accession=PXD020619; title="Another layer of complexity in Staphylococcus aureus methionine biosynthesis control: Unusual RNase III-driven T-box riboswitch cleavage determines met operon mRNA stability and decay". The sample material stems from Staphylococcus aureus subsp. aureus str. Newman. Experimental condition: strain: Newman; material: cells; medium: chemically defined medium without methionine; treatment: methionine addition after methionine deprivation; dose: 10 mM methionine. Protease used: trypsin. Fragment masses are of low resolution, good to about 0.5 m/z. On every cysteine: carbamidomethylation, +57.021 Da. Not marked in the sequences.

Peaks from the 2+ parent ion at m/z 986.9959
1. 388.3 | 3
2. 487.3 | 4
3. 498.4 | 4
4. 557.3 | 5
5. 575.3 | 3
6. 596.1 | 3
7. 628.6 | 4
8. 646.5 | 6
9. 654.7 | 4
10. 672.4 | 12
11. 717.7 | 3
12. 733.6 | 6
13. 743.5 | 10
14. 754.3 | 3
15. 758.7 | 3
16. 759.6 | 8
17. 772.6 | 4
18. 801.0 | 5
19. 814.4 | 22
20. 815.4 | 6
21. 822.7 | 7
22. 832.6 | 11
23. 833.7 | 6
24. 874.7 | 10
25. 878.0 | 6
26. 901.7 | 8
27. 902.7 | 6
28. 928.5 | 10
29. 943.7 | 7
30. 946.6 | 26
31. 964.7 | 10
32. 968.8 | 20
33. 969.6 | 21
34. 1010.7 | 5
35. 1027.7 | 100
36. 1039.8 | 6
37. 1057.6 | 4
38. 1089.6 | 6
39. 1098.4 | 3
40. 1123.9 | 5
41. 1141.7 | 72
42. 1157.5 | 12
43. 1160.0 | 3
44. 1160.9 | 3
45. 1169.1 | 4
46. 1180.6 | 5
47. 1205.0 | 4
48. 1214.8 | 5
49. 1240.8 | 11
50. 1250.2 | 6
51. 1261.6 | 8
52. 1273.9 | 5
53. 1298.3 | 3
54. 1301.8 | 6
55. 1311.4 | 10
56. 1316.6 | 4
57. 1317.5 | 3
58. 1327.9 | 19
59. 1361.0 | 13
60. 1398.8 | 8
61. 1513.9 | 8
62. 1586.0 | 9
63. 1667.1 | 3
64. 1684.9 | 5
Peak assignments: 388.3 y3, 487.3 y4, 672.4 y7, 759.6 y8, 1027.7 y11, 1141.7 y12, 1240.8 y13, 1327.9 y14, 1513.9 y16, 878.0 y18²⁺, 646.5 b6, 733.6 b7, 832.6 b8, 946.6 b9, 1214.8 b12, 1301.8 b13, 1586.0 b17, 1684.9 b18, 1010.7 y11-NH3, 557.3 b5-H2O, 928.5 b9-H2O, 1667.1 b18-H2O, 833.7 b8 isotope
Call: AFQIDASVNPGNSGGAVVNR
Assignment confidence: 0.99
Modifications: none
Molecular formula: C83H133N27O29
Calculated monoisotopic mass: 1971.9763 Da
Precursor error: +0.5 ppm
Backbone bonds with an ion: 11 of 19
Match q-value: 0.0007
From protein: Serine protease HtrA-like (SAV1023, Q99V70)
Residues: 607-626
Neutral mass: 1971.977 Da
Residues the ladder does not order: A1-F2, Q3-I4, D5-A6, P10-N12, G14-A16, N19-R20